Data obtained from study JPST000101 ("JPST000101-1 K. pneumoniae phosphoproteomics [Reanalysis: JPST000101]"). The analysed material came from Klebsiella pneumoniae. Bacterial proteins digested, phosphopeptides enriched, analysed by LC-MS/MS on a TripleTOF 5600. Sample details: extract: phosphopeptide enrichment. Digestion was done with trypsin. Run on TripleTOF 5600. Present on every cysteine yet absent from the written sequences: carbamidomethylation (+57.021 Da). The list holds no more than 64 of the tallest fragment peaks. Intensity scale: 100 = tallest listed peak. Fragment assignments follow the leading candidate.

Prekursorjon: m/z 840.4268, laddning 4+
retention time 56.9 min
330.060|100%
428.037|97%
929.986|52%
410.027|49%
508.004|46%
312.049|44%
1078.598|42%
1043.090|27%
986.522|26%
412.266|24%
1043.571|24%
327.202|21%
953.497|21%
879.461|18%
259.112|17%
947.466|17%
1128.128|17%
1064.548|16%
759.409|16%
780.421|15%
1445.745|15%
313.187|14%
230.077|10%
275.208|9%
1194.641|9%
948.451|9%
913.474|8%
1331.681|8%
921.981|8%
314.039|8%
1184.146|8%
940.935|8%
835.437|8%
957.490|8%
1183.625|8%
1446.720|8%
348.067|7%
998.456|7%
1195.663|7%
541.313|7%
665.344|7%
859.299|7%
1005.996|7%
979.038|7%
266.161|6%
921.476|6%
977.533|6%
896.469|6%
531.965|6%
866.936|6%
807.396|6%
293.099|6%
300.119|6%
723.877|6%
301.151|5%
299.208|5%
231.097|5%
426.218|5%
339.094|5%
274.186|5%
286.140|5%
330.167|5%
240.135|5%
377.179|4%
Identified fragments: 275.208 (y2), 412.266 (y3), 541.313 (y4), 759.409 (y6), 896.469 (y7), 953.497 (y8), 1194.641 (y10), 1331.681 (y11), 1445.745 (y12), 879.461 (y15++), 929.986 (y16++), 986.522 (y17++), 1043.090 (y18++), 1078.598 (y19++), 1128.128 (y20++), 1064.548 (y9-NH3), 835.437 (y14-NH3++), 921.476 (y16-NH3++), 977.533 (y17-H2O++), 1183.625 (y21-NH3++), 859.299 (b9-H2O), 301.151 (internal TAQ), 313.187 (internal AQI), 327.202 (internal VQV), 330.167 (internal TEV), 921.981 (y16-NH3++ M+1)
Putative peptide: GENDSGSTEVQVALLTAQINHLQGHFAEHKK (0.99)
Elemental formula: C144H228N44O49; Theoretical neutral mass: 3357.6702 Da; Intensity explained: 40%; Backbone bonds with an ion: 15 of 30; Protein's organism: Klebsiella pneumoniae; Residues whose order the peaks leave open: G1-Q11, A17-I19, L22-Q23, F26-A27